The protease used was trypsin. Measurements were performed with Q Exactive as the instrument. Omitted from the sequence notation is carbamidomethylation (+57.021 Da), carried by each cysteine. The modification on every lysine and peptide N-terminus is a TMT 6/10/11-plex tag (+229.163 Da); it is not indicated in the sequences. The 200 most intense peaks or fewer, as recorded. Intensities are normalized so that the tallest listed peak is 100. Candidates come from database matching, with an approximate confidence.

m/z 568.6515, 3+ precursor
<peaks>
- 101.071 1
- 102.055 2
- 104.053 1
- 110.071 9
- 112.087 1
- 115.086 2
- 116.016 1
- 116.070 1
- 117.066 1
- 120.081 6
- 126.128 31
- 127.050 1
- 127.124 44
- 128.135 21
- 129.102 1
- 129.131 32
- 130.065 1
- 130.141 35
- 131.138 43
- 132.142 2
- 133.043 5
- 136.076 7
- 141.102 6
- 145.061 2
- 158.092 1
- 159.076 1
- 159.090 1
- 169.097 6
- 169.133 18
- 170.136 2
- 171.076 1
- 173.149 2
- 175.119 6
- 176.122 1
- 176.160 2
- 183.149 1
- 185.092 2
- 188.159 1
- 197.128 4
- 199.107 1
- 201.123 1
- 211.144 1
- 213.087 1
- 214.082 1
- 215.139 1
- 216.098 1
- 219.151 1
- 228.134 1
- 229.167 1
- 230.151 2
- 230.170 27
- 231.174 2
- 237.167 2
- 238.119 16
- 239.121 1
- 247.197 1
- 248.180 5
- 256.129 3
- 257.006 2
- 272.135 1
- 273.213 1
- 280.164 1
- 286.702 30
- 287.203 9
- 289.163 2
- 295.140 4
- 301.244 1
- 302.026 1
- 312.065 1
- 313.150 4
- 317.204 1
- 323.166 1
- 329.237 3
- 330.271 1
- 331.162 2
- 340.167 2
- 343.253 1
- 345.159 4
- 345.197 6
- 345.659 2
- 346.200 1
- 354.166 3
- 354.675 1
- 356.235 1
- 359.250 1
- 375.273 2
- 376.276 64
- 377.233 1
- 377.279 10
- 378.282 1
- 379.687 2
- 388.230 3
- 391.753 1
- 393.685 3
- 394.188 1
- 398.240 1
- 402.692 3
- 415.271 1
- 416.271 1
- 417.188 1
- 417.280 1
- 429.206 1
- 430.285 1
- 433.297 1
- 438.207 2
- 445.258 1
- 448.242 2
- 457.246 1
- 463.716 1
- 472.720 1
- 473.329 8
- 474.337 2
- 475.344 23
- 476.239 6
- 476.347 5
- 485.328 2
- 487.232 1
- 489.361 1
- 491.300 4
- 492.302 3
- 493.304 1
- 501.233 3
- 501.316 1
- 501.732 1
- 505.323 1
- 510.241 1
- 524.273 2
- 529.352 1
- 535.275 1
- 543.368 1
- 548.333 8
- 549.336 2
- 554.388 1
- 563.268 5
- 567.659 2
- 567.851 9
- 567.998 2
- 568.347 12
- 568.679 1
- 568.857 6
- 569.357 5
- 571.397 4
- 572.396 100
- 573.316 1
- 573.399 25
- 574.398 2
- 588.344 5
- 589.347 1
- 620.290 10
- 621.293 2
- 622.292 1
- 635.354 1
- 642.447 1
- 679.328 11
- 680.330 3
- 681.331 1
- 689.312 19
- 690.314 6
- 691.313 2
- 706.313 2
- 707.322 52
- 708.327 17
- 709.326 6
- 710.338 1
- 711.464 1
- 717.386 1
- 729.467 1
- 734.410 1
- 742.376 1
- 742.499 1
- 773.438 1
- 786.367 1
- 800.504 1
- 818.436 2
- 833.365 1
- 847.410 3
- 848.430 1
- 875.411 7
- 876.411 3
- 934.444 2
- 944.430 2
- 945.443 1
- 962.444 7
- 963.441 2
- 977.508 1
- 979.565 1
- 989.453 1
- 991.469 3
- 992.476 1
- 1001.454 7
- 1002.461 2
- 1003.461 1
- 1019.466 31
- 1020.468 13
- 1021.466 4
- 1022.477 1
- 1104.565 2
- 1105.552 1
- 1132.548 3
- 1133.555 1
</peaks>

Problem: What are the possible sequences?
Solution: DMSGSPASGIPVK
Posterior probability: 0.99

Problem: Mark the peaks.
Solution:
  104.053 immonium M
  117.066 internal SG-28
  126.128 tag reporter
  127.050 internal SG-18
  127.124 tag reporter
  128.135 tag reporter
  129.131 tag reporter
  130.141 tag reporter
  131.138 tag reporter
  132.142 tag reporter 13C
  141.102 internal PA-28
  145.061 internal SG
  159.076 internal AS
  169.097 internal PA
  169.133 internal PV-28
  170.136 internal PV-28 13C
  183.149 internal IP-28
  185.092 internal SP
  197.128 internal PV
  211.144 internal IP
  216.098 internal ASG
  230.170 tag ion
  231.174 tag ion 13C
  238.119 internal SPA-18
  239.121 internal SPA-18 13C
  256.129 internal SPA
  286.702 y3(2+)
  287.203 y3(2+) 13C
  313.150 internal GSPA
  317.204 a1
  345.197 b1
  346.200 b1 13C
  359.250 y1-17
  376.276 y1
  377.279 y1 13C
  378.282 y1 13C2
  415.271 y6(2+)
  448.242 a2
  475.344 y2
  476.239 b2
  476.347 y2 13C
  535.275 a3
  554.388 y3-18
  563.268 b3
  572.396 y3
  573.399 y3 13C
  574.398 y3 13C2
  620.290 b4
  621.293 b4 13C
  622.292 b4 13C2
  679.328 a5
  680.330 a5 13C
  681.331 a5 13C2
  689.312 b5-18
  690.314 b5-18 13C
  691.313 b5-18 13C2
  707.322 b5
  708.327 b5 13C
  709.326 b5 13C2
  742.499 y5
  786.367 b6-18
  875.411 b7
  876.411 b7 13C
  934.444 a8
  944.430 b8-18
  962.444 b8
  963.441 b8 13C
  991.469 a9
  992.476 a9 13C
  1001.454 b9-18
  1002.461 b9-18 13C
  1003.461 b9-18 13C2
  1019.466 b9
  1020.468 b9 13C
  1021.466 b9 13C2
  1022.477 b9 13C3
  1132.548 b10
  1133.555 b10 13C